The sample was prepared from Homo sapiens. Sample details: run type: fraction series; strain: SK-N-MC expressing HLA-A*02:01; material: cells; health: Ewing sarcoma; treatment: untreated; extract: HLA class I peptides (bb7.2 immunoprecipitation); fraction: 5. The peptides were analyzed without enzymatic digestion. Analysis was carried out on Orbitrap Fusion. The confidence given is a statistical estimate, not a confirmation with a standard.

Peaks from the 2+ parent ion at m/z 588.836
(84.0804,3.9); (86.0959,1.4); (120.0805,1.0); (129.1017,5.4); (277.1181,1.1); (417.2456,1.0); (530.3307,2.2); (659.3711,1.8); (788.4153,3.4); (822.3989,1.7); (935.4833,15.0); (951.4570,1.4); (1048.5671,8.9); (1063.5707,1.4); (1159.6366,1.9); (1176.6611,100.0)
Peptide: KLFEEIREI
Estimated confidence: secure, 99%
Other candidates: nothing close
PTMs: none | Molecular formula: C54H89N13O16 | Intensity explained: 92% | Backbone bonds with an ion: 6 of 8 | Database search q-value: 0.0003 | Source protein: T-complex protein 11-like protein 2 (TCP11L2, Q8N4U5) | Protein's organism: Homo sapiens
Assigned peaks:
ion	m/z
imm K-NH3	84.0804
imm L/I	86.0959
imm F	120.0805
y3	417.2456
y4	530.3307
y5	659.3711
y6	788.4153
y7	935.4833
y8	1048.5671
prec	1176.6611